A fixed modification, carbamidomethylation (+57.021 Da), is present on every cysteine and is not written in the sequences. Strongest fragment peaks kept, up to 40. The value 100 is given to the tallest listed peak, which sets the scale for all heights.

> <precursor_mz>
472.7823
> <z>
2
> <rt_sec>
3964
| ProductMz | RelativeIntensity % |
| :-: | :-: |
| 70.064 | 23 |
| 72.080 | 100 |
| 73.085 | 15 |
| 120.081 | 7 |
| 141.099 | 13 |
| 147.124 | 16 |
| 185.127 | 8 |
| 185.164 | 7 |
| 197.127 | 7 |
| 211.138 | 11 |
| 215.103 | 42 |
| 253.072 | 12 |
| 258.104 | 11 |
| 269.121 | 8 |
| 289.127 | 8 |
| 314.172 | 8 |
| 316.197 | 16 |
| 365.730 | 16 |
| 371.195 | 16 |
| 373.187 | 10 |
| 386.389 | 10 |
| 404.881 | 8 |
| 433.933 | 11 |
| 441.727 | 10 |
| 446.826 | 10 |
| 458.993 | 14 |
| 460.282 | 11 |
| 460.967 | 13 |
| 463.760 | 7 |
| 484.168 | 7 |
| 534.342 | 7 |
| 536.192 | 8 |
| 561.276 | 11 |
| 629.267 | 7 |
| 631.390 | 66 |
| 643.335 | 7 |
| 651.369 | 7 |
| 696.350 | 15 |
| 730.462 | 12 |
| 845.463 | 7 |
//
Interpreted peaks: 72.080 (imm(V)) | 631.390 (y5) | 215.103 (b2) | 70.064 (imm(P)) | 316.197 (y5++) | 365.730 (y6++) | 730.462 (y6) | 314.172 (b3) | 534.342 (y4) | 120.081 (imm(F)) | 197.127 (VP internal)
Possible peptides:
  VDVPLVFR (0.85)
Formula: C45H73N11O11; Calculated mass: 943.5491 Da; Backbone bonds with an ion: 3 of 7; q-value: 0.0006; From protein: 50S ribosomal protein L25 (L484_005180, W9QX27); Position in protein: 179-186

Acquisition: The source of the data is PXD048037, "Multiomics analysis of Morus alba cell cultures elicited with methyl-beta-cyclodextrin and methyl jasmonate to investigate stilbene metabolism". Origin (species): Morus alba. Sample conditions: material: suspension culture cells; extract: total protein, phenol extraction, tryptic digest; time: 48 h. The digest was prepared with trypsin. Instrument: 6550 iFunnel Q-TOF LC/MS (fragmentation by CID).